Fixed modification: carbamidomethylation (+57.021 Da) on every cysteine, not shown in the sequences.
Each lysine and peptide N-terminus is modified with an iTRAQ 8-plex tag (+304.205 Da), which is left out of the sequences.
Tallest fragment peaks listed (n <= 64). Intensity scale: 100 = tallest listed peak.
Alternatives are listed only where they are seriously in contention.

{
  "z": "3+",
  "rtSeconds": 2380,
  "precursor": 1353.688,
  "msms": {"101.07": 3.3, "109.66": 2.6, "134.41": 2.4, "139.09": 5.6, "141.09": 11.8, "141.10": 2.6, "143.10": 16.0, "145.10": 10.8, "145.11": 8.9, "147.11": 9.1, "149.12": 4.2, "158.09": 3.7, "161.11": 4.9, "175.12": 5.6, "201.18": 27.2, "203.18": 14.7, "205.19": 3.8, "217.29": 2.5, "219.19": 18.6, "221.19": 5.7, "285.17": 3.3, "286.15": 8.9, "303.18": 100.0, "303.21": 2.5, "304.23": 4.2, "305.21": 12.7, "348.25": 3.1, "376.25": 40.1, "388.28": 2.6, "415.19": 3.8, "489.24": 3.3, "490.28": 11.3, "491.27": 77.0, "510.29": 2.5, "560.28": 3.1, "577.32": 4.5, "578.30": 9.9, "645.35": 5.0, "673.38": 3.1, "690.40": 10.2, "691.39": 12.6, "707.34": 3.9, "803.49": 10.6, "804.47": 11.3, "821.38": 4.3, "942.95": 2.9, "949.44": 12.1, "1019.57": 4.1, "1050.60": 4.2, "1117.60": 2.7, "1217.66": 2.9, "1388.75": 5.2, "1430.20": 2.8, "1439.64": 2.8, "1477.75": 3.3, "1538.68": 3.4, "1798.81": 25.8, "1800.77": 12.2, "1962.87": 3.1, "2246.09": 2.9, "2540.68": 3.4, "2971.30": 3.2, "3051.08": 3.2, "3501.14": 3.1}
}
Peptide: AN(+0.98)SLISGAAQAVYNKYPYTTQMQGANFAADQR
Conf.: 0.98
Next best: none in contention
PTMs: deamidation on N2
Calculated mass: 4058.0417 Da
Share of listed intensity explained: 58%
Bond coverage: 16 of 31
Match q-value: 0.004
Protein match: Phycocyanin alpha subunit (cpcA1, B0JHB6)
Residues: 48-79
Precursor neutral mass: 4058.042 Da
Order not fixed by the main ion series: S6-A8, A9-V12, Y13-Y16, P17-Y18, T19-Q23, G24-A25, A29-D30
Identified fragments: 175.12 y1, 303.18 y2, 489.24 y4, 560.28 y5, 707.34 y6, 821.38 y7, 949.44 y9, 1538.68 y14, 1798.81 y16, 376.25 b1, 491.27 b2, 578.30 b3, 691.39 b4, 804.47 b5, 1019.57 b8, 1388.75 b12, 158.09 y1-17, 285.17 y2-18, 286.15 y2-17, 673.38 b4-18, 348.25 a1, 101.07 imm Q, 305.21 cleaved tag

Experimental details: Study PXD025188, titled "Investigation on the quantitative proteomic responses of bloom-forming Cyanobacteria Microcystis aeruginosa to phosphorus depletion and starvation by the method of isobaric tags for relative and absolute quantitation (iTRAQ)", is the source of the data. Sample source (organism): Microcystis aeruginosa. Conditions of this sample: strain: FACHB-905; material: cells; medium: BG-11 with varied phosphorus; time: 7 days; mixed conditions: phosphorus 5.4 mg/L (2 replicates), 0.054 mg/L (3 replicates), 0 mg/L (3 replicates); fraction: SCX fraction 7. Digestion protease: trypsin. Fragmentation was carried out by HCD, with Q Exactive HF as the instrument.